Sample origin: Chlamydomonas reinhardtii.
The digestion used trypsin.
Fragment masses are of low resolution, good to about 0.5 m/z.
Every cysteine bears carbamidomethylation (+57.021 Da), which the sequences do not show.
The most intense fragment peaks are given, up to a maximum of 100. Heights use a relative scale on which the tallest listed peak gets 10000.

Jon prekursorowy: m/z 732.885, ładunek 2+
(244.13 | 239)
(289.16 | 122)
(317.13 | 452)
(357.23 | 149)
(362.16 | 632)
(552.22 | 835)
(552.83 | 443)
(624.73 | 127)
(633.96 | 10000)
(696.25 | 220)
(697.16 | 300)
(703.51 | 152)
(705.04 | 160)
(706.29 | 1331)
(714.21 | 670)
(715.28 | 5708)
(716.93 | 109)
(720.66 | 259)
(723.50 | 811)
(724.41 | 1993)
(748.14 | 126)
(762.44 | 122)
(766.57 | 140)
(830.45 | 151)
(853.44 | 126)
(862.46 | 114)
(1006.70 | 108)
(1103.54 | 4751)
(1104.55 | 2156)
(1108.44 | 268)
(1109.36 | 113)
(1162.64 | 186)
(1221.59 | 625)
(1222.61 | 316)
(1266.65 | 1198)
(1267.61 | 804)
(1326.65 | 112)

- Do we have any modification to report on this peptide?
  No, nothing to report.

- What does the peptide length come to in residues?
  12 residues in total.

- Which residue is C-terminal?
  It is lysine (K).

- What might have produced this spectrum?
  VVYPDEEYLLPK (0.99)

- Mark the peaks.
  y_10++ = 633.96, y_9 = 1103.54, y_9 isotope = 1104.55, y_10 = 1266.65, y_9++ = 552.22, precursor-H2O++ = 723.50, y_10 isotope = 1267.61, b_3 = 362.16, b_10 = 1221.59, b_10 isotope = 1222.61, b_9 = 1108.44, y_2 = 244.13, y_3 = 357.23, b_9 isotope = 1109.36